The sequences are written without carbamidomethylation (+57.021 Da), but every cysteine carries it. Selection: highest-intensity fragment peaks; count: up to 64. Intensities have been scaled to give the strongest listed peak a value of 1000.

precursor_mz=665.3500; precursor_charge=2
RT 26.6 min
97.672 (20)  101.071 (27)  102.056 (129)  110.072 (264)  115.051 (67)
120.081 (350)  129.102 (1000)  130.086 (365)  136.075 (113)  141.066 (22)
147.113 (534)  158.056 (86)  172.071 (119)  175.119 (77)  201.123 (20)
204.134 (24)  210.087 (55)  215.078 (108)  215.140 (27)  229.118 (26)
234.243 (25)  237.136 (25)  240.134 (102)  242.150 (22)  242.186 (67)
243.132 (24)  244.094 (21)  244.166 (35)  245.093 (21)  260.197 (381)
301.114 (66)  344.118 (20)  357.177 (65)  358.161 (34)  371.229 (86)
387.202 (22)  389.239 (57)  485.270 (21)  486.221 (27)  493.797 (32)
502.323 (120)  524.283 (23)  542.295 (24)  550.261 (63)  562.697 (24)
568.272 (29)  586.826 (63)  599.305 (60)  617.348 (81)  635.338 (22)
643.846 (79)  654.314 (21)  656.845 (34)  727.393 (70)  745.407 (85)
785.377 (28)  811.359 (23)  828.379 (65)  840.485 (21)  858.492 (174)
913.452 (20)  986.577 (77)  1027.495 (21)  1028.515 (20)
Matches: {"[Carbamyl]-NGEKLQDLELK": "90%"}
Modified residues: carbamylation on the N-terminus
Molecular formula: C56H96N16O21
Error: -6.1 ppm
Source protein: Vigilin (HDLBP, Q00341)
Location: 169-179
Organism: Homo sapiens
Interpreted peaks:
  147.113 y1
  260.197 y2
  389.239 y3
  502.323 y4
  617.348 y5
  745.407 y6
  858.492 y7
  986.577 y8
  493.797 y8^2+
  586.826 y10^2+
  158.056 b1
  215.078 b2
  344.118 b3
  357.177 b6^2+
  828.379 b7
  129.102 y1-H2O
  130.086 y1-NH3
  242.186 y2-H2O
  371.229 y3-H2O
  727.393 y6-H2O
  840.485 y7-H2O
  568.272 b5-NH3
  811.359 b7-NH3
  656.845 parent-NH3^2+
  201.123 int DL-CO
  215.140 int LE-CO
  229.118 int DL
  242.150 int LQ
  243.132 int LE
  244.094 int QD
  358.161 int DLE
  485.270 int KLQD
  486.221 int QDLE
  101.071 Q immonium
  102.056 E immonium

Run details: Species sampled: Homo sapiens. The digesting enzyme was trypsin. Fragmentation mode: HCD.